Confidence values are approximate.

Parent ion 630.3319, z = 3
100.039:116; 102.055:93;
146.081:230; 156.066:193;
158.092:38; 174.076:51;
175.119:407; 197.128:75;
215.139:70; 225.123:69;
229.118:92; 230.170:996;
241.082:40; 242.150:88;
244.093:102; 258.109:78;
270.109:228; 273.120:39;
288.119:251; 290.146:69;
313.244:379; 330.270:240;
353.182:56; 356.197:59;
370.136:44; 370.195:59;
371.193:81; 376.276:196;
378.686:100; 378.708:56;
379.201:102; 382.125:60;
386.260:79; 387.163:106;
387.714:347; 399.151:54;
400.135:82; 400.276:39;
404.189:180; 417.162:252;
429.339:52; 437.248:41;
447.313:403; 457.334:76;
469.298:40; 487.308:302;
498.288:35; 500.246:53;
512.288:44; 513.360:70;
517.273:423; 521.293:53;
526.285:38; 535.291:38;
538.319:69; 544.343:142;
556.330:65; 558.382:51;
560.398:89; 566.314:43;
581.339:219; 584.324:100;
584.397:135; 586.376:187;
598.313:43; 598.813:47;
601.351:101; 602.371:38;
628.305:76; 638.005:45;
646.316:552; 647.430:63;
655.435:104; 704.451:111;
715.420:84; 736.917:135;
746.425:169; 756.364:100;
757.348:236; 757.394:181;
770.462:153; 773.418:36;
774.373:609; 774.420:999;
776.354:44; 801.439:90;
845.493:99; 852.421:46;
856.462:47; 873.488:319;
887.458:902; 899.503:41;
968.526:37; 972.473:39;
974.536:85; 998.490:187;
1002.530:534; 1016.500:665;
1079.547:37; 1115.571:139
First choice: [TMT6plex]-TNEK[Lactyl]VELQELNDR (prob. 75%) or other (prob. 25%)
Ion assignments:
774.420 → b4
230.170 → whole tag
887.458 → y7
1016.500 → y8
774.373 → y6
646.316 → y5
1002.530 → b6
517.273 → y4
175.119 → y1
387.714 → b4++
873.488 → b5
757.348 → y6-NH3
998.490 → y8-H2O
757.394 → b4-NH3
404.189 → y3
746.425 → a4
1115.571 → y9
387.163 → y3-NH3
379.201 → b4-NH3++
244.093 → internal NE
756.364 → y6-H2O
378.686 → y6-H2O++
845.493 → a5
102.055 → imm E
229.118 → internal VE
242.150 → internal LQ
974.536 → a6
371.193 → internal ELQ
258.109 → internal QE
628.305 → y5-H2O
290.146 → y2
378.708 → b4-H2O++
353.182 → internal ELQ-H2O
500.246 → y4-NH3
856.462 → b5-NH3
437.248 → b5++
273.120 → y2-NH3
158.092 → y1-NH3

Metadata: Organism: Mus musculus. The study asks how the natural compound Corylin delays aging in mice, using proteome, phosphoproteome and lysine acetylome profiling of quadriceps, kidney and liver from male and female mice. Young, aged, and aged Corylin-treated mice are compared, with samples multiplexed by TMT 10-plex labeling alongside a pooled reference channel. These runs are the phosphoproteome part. Recorded for this sample: strain: C57BL/6J; material: quadriceps muscle; extract: TiO2 phosphopeptide enrichment (acetyl-lysine flow-through); sex: male; mixed groups: young, aged, aged + Corylin, pooled reference. Proteins were subjected to digestion with trypsin. The instrument in this experiment was Orbitrap Fusion Lumos.